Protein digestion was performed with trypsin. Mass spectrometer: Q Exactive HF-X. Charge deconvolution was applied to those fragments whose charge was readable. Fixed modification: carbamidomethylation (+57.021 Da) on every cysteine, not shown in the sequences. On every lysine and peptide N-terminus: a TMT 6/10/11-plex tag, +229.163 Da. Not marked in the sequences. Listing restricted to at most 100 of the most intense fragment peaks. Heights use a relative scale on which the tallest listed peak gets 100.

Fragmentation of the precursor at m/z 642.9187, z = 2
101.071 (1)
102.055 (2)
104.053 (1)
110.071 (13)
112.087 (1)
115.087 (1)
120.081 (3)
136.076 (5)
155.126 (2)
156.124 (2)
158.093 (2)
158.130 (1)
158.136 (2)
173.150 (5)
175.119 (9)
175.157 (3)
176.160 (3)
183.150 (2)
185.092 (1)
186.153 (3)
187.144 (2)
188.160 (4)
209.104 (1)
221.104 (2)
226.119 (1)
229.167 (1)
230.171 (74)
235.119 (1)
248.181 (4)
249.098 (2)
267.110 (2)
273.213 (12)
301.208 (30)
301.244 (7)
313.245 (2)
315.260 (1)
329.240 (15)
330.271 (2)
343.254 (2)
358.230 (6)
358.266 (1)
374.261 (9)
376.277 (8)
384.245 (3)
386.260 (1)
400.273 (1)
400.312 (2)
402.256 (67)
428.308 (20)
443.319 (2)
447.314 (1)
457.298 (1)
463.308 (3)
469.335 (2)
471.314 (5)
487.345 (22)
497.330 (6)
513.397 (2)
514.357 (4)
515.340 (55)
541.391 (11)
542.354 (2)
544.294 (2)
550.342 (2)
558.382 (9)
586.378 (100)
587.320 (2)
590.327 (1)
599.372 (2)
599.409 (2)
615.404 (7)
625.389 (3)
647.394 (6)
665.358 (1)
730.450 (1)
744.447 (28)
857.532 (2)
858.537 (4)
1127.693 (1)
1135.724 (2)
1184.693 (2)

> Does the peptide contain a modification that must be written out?
The answer is no.

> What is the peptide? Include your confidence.
VVIPPSSK
Confidence: almost certain

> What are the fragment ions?
intact tag at 230.171; y5 at 744.447; b2 at 428.308; b1 at 329.240; b3 at 541.391; y1 at 376.277; a1 at 301.244; y4 at 647.394; y2 at 463.308; a3 at 513.397; a2 at 400.312; y6 at 857.532; y3 at 550.342; y1-H2O at 358.266

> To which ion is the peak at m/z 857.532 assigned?
m/z 857.532 is assigned as y6, that is, the last 6 residues (IPPSSK), charge 1+.

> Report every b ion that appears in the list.
b1, b2 and b3.

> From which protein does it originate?
Myocyte-specific enhancer factor 2A (MEF2A, Q02078), residues 275 to 282.